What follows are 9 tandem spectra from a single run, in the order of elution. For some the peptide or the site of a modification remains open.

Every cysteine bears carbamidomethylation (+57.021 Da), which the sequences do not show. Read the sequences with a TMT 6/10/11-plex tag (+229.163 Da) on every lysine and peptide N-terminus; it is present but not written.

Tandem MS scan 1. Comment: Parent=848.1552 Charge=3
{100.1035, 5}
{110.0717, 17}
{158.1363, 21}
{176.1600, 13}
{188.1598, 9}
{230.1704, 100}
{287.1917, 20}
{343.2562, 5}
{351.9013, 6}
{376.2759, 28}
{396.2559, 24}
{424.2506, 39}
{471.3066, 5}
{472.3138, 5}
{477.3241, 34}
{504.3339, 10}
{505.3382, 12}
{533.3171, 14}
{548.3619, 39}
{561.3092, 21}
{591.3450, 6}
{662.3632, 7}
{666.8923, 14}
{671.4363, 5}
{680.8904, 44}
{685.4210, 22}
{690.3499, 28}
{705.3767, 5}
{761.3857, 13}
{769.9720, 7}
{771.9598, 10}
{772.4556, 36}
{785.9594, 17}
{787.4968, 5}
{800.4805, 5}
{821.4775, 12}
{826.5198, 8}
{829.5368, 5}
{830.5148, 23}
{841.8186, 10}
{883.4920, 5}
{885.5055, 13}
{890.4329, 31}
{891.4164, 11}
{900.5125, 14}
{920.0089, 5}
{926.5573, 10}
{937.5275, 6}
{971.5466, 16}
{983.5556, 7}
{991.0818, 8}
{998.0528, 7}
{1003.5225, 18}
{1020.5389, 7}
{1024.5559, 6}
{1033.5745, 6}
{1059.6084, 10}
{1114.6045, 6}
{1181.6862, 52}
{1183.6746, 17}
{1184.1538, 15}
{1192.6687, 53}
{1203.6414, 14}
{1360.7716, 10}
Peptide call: GHHEAEIKPLAQSHATK with an M+1 precursor
Match probability: 0.95
Chemical formula: C104[13C]12H188N29[15N]3O31
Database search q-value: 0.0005
Observed mass: 2541.444 Da (M+1 peak)
Residues whose order the peaks leave open: P9-L10
Identified fragments: 230.1704 = whole tag | 1181.6862 = y9 | 680.8904 = b8²⁺ | 424.2506 = b2 | 548.3619 = y3 | 772.4556 = y5 | 477.3241 = y2 | 890.4329 = b6 | 376.2759 = y1 | 690.3499 = b4 | 396.2559 = a2 | 685.4210 = y4 | 561.3092 = b3 | 287.1917 = b1 | 1003.5225 = b7 | 110.0717 = H immonium | 785.9594 = b10²⁺ | 971.5466 = y7 | 900.5125 = y6 | 533.3171 = a3 | 761.3857 = b5 | 885.5055 = b12²⁺ | 821.4775 = b11²⁺ | 1059.6084 = y15²⁺ | 1360.7716 = b8 | 841.8186 = p-H2O³⁺ | 926.5573 = y13²⁺ | 991.0818 = y14²⁺ | 826.5198 = y11²⁺ | 769.9720 = y10²⁺ | 591.3450 = y9²⁺ | 1024.5559 = b15-NH3²⁺ | 883.4920 = y6-NH3 | 920.0089 = b13-H2O²⁺

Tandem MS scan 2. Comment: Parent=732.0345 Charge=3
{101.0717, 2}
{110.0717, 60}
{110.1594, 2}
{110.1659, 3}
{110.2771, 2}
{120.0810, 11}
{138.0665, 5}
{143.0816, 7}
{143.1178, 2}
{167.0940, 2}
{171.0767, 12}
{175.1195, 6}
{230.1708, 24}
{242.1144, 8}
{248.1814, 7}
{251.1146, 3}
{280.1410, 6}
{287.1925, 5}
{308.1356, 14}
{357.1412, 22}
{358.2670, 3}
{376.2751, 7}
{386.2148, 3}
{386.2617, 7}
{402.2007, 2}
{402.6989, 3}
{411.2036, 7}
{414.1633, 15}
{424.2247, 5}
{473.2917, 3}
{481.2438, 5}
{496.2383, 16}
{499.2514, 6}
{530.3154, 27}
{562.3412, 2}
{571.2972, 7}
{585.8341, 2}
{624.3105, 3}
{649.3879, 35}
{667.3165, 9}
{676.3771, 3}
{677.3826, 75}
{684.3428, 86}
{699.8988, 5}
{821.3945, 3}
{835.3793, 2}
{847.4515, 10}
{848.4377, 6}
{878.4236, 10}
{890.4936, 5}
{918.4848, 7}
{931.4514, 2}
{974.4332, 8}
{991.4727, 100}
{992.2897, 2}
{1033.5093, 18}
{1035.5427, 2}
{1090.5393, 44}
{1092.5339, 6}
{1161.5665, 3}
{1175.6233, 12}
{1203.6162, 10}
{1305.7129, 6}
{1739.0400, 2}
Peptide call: GVSGFP(+15.99)GADGIP(+15.99)GHP(+15.99)GQGGPR
Match probability: 0.75
Observed mass: 2193.082 Da
Identified fragments: 991.4727 = y10 | 684.3428 = y7 | 677.3826 = b5 | 110.0717 = H immonium | 1090.5393 = b10 | 649.3879 = a5 | 530.3154 = b4 | 230.1708 = whole tag | 357.1412 = int P(+15.99)GAD | 1033.5093 = b9 | 496.2383 = y10²⁺ | 414.1633 = int P(+15.99)GADG | 308.1356 = int P(+15.99)GH | 1175.6233 = a11 | 171.0767 = int P(+15.99)G | 120.0810 = F immonium | 847.4515 = b7 | 1203.6162 = b11 | 878.4236 = y9 | 667.3165 = y7-NH3 | 242.1144 = int P(+15.99)GA | 974.4332 = y10-NH3 | 143.0816 = int P(+15.99)G-CO | 386.2617 = b2 | 411.2036 = y8²⁺ | 918.4848 = b8 | 571.2972 = y6 | 175.1195 = y1 | 287.1925 = b1 | 890.4936 = a8 | 473.2917 = b3 | 386.2148 = y4 | 251.1146 = int HP(+15.99) | 1161.5665 = y12 | 821.3945 = y8 | 358.2670 = a2 | 101.0717 = Q immonium

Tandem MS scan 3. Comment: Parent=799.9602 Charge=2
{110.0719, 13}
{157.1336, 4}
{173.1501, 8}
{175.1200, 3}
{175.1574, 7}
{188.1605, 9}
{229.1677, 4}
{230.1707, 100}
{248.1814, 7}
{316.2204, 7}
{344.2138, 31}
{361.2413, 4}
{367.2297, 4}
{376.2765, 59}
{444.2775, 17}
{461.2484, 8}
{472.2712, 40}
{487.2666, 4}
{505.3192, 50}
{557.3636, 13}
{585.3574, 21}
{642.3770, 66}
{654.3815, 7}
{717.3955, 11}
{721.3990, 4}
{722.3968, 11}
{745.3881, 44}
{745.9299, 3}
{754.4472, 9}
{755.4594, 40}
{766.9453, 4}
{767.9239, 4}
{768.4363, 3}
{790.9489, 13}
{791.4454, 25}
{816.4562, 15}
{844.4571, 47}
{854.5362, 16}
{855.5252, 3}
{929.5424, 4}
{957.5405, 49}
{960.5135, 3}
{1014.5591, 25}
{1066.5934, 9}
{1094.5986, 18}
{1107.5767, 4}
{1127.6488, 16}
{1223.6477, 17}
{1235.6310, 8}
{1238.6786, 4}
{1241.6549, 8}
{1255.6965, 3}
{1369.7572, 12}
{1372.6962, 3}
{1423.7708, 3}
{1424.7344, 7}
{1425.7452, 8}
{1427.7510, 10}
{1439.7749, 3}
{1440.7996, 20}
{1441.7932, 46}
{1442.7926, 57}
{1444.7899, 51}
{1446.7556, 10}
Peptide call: NQLCVLHEK
Match probability: 0.99
Chemical formula: C64[13C]8H121N17[15N]2O19S
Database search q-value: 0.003
Protein match: Albumin (ALB, P02768)
Observed mass: 1597.906 Da
Termini: one end was not made by the enzyme
Residues whose order the peaks leave open: none
Identified fragments: 230.1707 = whole tag | 642.3770 = y3 | 376.2765 = y1 | 505.3192 = y2 | 957.5405 = b6 | 844.4571 = b5 | 745.3881 = b4 | 755.4594 = y4 | 472.2712 = b2 | 344.2138 = b1 | 1014.5591 = y6 | 791.4454 = p-NH3²⁺ | 585.3574 = b3 | 1094.5986 = b7 | 444.2775 = a2 | 1223.6477 = b8 | 854.5362 = y5 | 1127.6488 = y7 | 816.4562 = a5 | 110.0719 = H immonium | 790.9489 = p-H2O²⁺ | 557.3636 = a3 | 717.3955 = a4 | 316.2204 = a1 | 1238.6786 = y8-NH3 | 929.5424 = a6 | 1255.6965 = y8

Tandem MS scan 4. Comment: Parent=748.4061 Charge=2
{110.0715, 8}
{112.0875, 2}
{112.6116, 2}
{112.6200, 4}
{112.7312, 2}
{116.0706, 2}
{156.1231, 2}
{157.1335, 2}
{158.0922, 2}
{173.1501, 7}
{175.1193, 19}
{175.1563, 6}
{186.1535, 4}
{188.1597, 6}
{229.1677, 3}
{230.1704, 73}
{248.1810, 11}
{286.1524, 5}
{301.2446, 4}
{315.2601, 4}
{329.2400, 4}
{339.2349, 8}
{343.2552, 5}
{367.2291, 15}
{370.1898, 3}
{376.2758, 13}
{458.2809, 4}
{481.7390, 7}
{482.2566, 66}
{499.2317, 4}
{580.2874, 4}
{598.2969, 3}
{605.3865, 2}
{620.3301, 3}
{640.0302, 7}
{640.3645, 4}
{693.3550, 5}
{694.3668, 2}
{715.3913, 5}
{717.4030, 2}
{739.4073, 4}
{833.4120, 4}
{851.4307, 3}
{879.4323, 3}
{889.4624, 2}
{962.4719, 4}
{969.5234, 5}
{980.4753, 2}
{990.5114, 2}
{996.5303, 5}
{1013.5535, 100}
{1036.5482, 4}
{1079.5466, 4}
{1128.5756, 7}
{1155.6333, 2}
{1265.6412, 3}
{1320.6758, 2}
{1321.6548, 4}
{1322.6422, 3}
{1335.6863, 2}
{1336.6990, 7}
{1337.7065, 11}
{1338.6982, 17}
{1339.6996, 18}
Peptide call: HDPGGWTVIQR with an M+1 precursor
Match probability: 0.99
Chemical formula: C64[13C]4H104N19[15N]O18
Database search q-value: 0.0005
Protein match: Angiopoietin-related protein 2 (ANGPTL2, Q9UKU9)
Observed mass: 1494.798 Da (M+1 peak)
Residues whose order the peaks leave open: P3-G5, I9-Q10
Identified fragments: 1013.5535 = y9 | 230.1704 = whole tag | 482.2566 = b2 | 175.1193 = y1 | 367.2291 = b1 | 339.2349 = a1 | 110.0715 = H immonium | 1128.5756 = y10 | 481.7390 = b7-H2O²⁺ | 996.5303 = y9-NH3 | 286.1524 = y2-NH3 | 693.3550 = b5 | 499.2317 = int PGGWT | 962.4719 = b7-H2O | 1079.5466 = b8 | 598.2969 = int PGGWTV | 879.4323 = b6 | 851.4307 = a6 | 112.0875 = R-NH3 immonium | 158.0922 = y1-NH3 | 980.4753 = b7

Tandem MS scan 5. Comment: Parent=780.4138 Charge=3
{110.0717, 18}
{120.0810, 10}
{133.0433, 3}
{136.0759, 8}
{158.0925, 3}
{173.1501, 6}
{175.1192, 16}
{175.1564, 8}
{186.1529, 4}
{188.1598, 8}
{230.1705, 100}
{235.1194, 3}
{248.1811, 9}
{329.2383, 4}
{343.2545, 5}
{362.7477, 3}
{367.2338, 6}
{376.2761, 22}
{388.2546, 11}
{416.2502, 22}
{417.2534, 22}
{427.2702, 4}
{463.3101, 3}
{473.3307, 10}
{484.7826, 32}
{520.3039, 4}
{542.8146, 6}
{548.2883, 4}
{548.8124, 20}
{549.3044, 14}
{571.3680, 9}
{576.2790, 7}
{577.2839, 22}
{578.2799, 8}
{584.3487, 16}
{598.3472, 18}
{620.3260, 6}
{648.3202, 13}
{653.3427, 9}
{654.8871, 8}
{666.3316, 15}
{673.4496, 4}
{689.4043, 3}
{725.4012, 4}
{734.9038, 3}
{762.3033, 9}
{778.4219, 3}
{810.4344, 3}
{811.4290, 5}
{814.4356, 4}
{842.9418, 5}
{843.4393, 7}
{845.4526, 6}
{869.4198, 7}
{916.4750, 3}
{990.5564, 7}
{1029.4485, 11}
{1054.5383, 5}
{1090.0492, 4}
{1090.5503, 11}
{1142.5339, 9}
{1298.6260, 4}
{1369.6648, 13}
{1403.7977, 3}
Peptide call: HKEDAGVICSEFMSLR with an M+2 precursor
Match probability: 0.99
Chemical formula: C95[13C]8H167N25[15N]2O30S2
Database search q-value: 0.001
Protein match: Scavenger receptor cysteine-rich type 1 protein M130 (CD163, Q86VB7)
Observed mass: 2338.220 Da (M+2 peak)
Residues whose order the peaks leave open: M13-L15
Identified fragments: 230.1705 = whole tag | 484.7826 = b4²⁺ | 548.8124 = b6²⁺ | 110.0717 = H immonium | 598.3472 = b7²⁺ | 175.1192 = y1 | 1369.6648 = y12 | 1029.4485 = y8 | 120.0810 = F immonium | 1142.5339 = y9 | 653.3427 = y5 | 654.8871 = b8²⁺ | 869.4198 = y7 | 843.4393 = b11²⁺ M+1 | 367.2338 = b1 | 842.9418 = b11²⁺ | 520.3039 = b5²⁺ | 427.2702 = b3²⁺ | 1298.6260 = y11 | 158.0925 = y1-NH3 | 778.4219 = b10²⁺ | 916.4750 = b12²⁺ | 133.0433 = C(cam) immonium | 362.7477 = b2²⁺ | 734.9038 = b9²⁺

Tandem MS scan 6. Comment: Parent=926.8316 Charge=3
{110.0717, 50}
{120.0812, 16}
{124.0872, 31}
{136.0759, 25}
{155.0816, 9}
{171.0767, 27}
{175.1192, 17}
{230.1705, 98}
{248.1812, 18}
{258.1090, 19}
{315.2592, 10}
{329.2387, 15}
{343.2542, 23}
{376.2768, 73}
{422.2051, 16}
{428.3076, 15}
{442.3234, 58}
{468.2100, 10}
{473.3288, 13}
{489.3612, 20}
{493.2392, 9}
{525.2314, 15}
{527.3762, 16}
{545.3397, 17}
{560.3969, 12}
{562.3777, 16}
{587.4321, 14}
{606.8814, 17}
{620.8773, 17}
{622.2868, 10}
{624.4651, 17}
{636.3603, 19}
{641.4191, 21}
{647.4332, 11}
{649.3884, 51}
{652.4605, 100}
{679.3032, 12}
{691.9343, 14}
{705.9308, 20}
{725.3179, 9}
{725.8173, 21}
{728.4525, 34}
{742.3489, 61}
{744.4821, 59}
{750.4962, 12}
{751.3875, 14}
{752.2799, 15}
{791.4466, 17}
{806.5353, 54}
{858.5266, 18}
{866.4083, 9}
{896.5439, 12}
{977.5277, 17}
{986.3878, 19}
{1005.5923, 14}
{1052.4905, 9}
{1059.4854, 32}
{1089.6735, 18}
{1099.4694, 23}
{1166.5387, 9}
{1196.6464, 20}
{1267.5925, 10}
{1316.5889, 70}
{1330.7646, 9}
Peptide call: VVVNSPANADYQERFNPSALK with an M+1 precursor
Match probability: 0.45
Alternatives: VVVNSPANADYQ(+0.98)ERFNPSALK [0.35]; VVVNSPAN(+0.98)ADYQERFNPSALK [0.10]
Protein match: Isoform 2 of LIM domain-binding protein 3 (LDB3, O75112-2)
Observed mass: 2777.473 Da (M+1 peak)
Identified fragments for the first candidate: 230.1705 = whole tag | 376.2768 = y1 | 744.4821 = y5 | 728.4525 = b5 | 136.0759 = Y immonium | 641.4191 = b4 | 489.3612 = y2 | 1196.6464 = b10 | 858.5266 = y6 | 120.0812 = F immonium | 527.3762 = b3 | 428.3076 = b2 | 329.2387 = b1 | 1005.5923 = y7 | 560.3969 = y3 | 896.5439 = b7 | 647.4332 = y4

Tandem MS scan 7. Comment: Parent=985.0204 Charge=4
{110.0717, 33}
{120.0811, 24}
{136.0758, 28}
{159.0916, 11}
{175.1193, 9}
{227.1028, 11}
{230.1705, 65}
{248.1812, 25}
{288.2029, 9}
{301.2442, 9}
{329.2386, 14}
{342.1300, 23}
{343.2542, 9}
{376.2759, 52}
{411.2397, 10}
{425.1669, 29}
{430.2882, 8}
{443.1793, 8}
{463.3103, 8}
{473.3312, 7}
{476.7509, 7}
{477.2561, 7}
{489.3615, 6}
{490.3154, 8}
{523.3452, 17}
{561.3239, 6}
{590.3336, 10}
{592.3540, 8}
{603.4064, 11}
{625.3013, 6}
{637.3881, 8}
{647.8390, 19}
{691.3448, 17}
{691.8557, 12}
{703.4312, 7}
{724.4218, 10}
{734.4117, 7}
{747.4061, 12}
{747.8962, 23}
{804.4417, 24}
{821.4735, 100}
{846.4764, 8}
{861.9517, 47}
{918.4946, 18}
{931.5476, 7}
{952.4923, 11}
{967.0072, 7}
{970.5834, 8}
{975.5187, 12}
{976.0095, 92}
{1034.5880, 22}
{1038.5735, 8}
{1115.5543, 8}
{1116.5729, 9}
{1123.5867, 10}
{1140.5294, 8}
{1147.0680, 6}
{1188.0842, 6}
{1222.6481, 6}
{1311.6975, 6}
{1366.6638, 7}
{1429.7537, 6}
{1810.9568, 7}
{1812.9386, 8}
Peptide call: KGEFSGDDSLLDLDPEDTVFYVGGVPSNFK with an M+2 precursor
Match probability: 0.90
Chemical formula: C170[13C]12H275N36[15N]3O57
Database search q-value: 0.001
Protein match: Laminin subunit alpha-4 (LAMA4, Q16363)
Observed mass: 3936.052 Da (M+2 peak)
Residues whose order the peaks leave open: K1-D8, S9-L10, P15-V22, G23-V25
Identified fragments: 821.4735 = y5 | 976.0095 = b14²⁺ | 230.1705 = whole tag | 376.2759 = y1 | 861.9517 = b12²⁺ | 136.0758 = Y immonium | 120.0811 = F immonium | 804.4417 = b11²⁺ | 747.8962 = b10²⁺ | 342.1300 = int DPE | 1034.5880 = y8 | 647.8390 = b8²⁺ | 918.4946 = b13²⁺ | 523.3452 = y2 | 227.1028 = int PE | 724.4218 = y4 | 411.2397 = y5²⁺ | 443.1793 = int PEDT | 637.3881 = y3 | 967.0072 = b14-H2O²⁺ | 1188.0842 = b18-H2O²⁺

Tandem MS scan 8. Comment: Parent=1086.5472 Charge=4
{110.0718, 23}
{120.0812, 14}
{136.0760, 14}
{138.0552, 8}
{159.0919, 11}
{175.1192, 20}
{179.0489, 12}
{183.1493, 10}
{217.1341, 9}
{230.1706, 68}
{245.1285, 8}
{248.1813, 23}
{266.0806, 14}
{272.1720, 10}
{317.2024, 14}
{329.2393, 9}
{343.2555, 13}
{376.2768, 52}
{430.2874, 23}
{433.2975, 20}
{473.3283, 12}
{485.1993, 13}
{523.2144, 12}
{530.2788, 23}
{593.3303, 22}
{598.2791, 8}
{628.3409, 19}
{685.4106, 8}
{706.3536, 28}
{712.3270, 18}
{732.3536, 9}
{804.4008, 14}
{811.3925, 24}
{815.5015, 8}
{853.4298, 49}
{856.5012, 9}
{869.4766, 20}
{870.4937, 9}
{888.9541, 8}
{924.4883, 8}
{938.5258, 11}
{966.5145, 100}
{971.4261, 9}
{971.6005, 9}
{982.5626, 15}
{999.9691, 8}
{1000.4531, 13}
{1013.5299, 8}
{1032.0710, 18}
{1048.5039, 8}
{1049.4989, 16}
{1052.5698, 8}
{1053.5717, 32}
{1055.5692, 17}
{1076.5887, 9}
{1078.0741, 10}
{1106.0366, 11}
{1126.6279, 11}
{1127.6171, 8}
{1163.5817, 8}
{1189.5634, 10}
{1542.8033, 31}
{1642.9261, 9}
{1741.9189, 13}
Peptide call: NMQEPIALHEMDTSN(+0.98)GVLLPFYDPDTSIIYLCGK with an M+2 precursor
Match probability: 0.90
Chemical formula: C188[13C]8H304N42[15N]2O60S3
Protein match: Coronin-1C (CORO1C, Q9ULV4)
Observed mass: 4342.160 Da (M+2 peak)
Residues whose order the peaks leave open: N1-E4, P5-A7, H9-G16, L19-I28, Y30-L31
Identified fragments: 230.1706 = whole tag | 376.2768 = y1 | 811.3925 = b5-H2O | 110.0718 = H immonium | 593.3303 = y3 | 869.4766 = y5 | 433.2975 = y2 | 1049.4989 = b17²⁺ | 982.5626 = y6 | 120.0812 = F immonium | 136.0760 = Y immonium | 1106.0366 = b18²⁺ | 1126.6279 = b8 | 732.3536 = b4 | 1013.5299 = b7 | 924.4883 = b6-H2O | 999.9691 = b16²⁺

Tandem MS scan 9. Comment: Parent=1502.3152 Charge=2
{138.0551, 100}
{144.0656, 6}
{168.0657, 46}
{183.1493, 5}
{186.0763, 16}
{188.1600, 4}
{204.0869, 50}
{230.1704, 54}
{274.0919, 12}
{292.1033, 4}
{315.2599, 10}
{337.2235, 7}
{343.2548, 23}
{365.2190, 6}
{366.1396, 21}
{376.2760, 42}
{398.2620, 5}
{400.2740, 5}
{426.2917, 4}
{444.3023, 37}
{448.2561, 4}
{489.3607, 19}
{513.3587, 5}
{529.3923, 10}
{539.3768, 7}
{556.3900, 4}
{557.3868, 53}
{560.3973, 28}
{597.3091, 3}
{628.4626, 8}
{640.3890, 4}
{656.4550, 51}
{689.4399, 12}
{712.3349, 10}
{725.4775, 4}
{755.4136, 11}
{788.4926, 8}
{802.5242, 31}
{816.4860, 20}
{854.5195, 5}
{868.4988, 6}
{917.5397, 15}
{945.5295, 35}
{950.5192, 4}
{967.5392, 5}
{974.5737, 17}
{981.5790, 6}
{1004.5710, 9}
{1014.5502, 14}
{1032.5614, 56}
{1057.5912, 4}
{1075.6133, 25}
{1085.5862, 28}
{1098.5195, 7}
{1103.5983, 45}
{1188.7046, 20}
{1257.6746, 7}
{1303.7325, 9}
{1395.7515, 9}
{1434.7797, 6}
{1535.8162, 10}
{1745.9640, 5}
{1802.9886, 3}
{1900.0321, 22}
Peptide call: LTLVCESAPGPITMDLTGDLEALK with an M+1 precursor
Match probability: 0.99
Chemical formula: C126[13C]8H226N28[15N]2O42S2
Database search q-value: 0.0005
Protein match: Rho GDP-dissociation inhibitor 2 (ARHGDIB, P52566)
Observed mass: 3002.616 Da (M+1 peak)
Residues whose order the peaks leave open: P11-I12, G18-D19
Identified fragments: 1032.5614 = b7 | 230.1704 = whole tag | 557.3868 = b3 | 656.4550 = b4 | 1103.5983 = b8 | 376.2760 = y1 | 444.3023 = b2 | 945.5295 = b6 | 802.5242 = y5 | 1085.5862 = b8-H2O | 560.3973 = y3 | 1075.6133 = y8 | 343.2548 = b1 | 1900.0321 = y16 | 1188.7046 = y9 | 816.4860 = b5 | 489.3607 = y2 | 974.5737 = y7 | 917.5397 = a6 | 1014.5502 = b7-H2O | 689.4399 = y4 | 529.3923 = a3 | 315.2599 = a1 | 1535.8162 = y12 | 1303.7325 = y10 | 1004.5710 = a7 | 788.4926 = a5 | 628.4626 = a4 | 539.3768 = b3-H2O | 1257.6746 = b10 | 365.2190 = int PGPI | 1434.7797 = y11 | 1745.9640 = y14 | 950.5192 = y16²⁺ | 426.2917 = b2-H2O | 1802.9886 = y15 | 597.3091 = int PGPITM

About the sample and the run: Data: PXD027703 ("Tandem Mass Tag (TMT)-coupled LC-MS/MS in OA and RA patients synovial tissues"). This one is from Homo sapiens. Quantitative proteomics comparing synovial tissue from rheumatoid arthritis and osteoarthritis patients undergoing joint replacement. Patient samples were pooled into three groups per disease, TMT-labelled, combined into one multiplex and fractionated by high pH reversed phase; each run is one fraction of the mixed sample. Cleavage enzyme: trypsin. Instrument and fragmentation method: Q Exactive, HCD.